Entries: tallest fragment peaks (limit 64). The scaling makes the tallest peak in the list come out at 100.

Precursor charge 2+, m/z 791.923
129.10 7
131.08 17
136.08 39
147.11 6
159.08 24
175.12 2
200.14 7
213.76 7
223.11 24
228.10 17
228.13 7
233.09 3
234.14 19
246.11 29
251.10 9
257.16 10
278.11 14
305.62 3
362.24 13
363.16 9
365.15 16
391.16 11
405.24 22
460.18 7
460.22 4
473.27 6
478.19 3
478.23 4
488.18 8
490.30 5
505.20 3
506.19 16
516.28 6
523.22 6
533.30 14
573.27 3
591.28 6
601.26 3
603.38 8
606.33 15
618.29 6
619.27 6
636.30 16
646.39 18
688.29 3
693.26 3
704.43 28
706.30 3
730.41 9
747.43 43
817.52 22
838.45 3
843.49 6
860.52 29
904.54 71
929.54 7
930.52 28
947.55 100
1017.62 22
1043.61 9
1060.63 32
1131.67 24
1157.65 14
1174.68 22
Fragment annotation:
147.11 → y1
234.14 → y2
405.24 → y3
533.30 → y4
646.39 → y5
747.43 → y6
860.52 → y7
947.55 → y8
1060.63 → y9
1174.68 → y10
159.08 → b2
246.11 → b3
523.22 → b5
636.30 → b6
129.10 → y1-H2O
516.28 → y4-NH3
730.41 → y6-NH3
843.49 → y7-NH3
929.54 → y8-H2O
930.52 → y8-NH3
1043.61 → y9-NH3
1157.65 → y10-NH3
228.10 → b3-H2O
391.16 → b4-H2O
505.20 → b5-H2O
506.19 → b5-NH3
618.29 → b6-H2O
619.27 → b6-NH3
706.30 → b7-NH3
131.08 → a2
200.14 → internal-NL-CO
223.11 → internal-SY-CO
228.13 → internal-NL
233.09 → internal-SY-H2O
251.10 → internal-SY
278.11 → internal-YN
365.15 → internal-SYN
478.23 → internal-SYNL
136.08 → Y immonium
Candidate: SASYNLSLTLQK(+43.01)SK (confidence 90%)
Mods: carbamylation on K12
Formula: C68H115N19O24
Theoretical neutral mass: 1581.8362 Da
Bonds covered: 12 of 13
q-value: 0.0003
Source protein: LIM domain-binding protein 3 (Ldb3, Q9JKS4)
Protein's organism: Mus musculus
Residues the ladder does not order: S1-A2

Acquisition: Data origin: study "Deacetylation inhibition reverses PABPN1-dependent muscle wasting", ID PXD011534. The sample is from Mus musculus. The study asks how reduced PABPN1 levels cause muscle wasting by comparing proteome and acetylome of mouse muscles expressing shRNA against PABPN1 with control muscles. Acetylated peptides were enriched with anti-acetyl-lysine beads and analysed alongside total proteomes. Protein digestion was performed with trypsin. The peptides were measured on Q Exactive.